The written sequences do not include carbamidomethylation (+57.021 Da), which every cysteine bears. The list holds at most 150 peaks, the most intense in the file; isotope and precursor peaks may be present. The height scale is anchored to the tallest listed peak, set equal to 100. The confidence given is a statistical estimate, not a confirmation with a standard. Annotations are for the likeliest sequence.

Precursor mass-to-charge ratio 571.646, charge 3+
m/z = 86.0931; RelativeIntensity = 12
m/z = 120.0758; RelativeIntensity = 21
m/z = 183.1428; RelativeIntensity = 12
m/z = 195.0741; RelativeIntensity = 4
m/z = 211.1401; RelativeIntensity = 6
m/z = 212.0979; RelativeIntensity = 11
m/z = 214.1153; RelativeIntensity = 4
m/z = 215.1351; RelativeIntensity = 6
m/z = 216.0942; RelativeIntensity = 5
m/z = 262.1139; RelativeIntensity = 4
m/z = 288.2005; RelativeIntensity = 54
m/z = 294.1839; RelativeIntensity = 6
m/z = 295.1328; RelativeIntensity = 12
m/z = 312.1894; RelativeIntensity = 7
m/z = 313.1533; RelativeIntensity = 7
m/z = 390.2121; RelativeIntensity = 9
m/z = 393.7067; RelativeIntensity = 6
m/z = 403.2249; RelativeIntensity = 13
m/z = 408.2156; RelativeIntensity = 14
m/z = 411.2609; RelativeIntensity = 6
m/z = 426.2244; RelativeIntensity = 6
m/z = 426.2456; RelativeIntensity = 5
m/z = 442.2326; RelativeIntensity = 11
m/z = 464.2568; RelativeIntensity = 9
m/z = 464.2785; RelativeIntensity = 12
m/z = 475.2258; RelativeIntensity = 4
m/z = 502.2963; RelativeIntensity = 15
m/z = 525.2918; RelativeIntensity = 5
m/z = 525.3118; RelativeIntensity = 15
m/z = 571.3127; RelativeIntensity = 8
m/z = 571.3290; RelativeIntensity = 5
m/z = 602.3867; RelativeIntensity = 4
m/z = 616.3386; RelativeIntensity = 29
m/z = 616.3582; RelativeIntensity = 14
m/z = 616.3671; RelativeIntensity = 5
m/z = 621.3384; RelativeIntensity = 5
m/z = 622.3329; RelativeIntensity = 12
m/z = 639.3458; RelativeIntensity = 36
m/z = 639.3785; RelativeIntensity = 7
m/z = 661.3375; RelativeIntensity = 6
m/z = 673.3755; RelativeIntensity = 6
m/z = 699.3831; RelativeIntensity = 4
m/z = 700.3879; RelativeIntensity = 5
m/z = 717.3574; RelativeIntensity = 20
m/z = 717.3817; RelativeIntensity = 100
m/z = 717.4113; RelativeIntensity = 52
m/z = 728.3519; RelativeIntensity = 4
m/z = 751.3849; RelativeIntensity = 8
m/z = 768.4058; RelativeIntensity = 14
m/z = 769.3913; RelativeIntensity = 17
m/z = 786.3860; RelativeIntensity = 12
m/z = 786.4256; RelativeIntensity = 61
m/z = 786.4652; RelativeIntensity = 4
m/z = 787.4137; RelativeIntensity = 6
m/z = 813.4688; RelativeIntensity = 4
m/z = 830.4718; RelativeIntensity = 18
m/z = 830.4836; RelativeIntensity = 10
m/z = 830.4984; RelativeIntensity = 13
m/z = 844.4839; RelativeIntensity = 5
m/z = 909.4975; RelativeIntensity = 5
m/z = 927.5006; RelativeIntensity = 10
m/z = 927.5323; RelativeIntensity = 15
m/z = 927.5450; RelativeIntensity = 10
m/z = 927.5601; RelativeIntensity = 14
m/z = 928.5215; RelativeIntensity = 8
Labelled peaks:
m/z 288.2005: y2+ +LR
m/z 403.2249: y3+ +D
m/z 502.2963: y4+ +V
m/z 616.3386: y5+ +N
m/z 717.3817: y6+ +T
m/z 830.4718: y7+ +I
m/z 927.5323: y8+ +P
m/z 464.2568: y8++
m/z 313.1533: b3+ +NPT
m/z 525.3118: b5+ +IV
m/z 639.3458: b6+ +N
m/z 786.4256: b7+ +F
m/z 699.3831: y6-H2O+
m/z 909.4975: y8-H2O+
m/z 195.0741: b2-NH3+
m/z 408.2156: b4-H2O+
m/z 621.3384: b6-H2O+
m/z 768.4058: b7-H2O+
m/z 769.3913: b7-NH3+
m/z 312.1894: internal PTI
m/z 411.2609: internal PTIV
m/z 442.2326: internal NVDL
Putative IDs:
* NPTIVNFPITNVDLR, 98%
PTMs: none | Molecular formula: C77H125N21O23 | Monoisotopic mass: 1711.9257 Da | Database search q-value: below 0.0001 | Residues whose order the peaks leave open: N1-T3, I4-V5, L14-R15

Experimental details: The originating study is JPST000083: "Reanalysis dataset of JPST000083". The sample comes from Homo sapiens. Sample conditions: strain: 414C2 induced pluripotent stem cell line; material: cells. Digestion: trypsin. Instrument | TripleTOF 5600.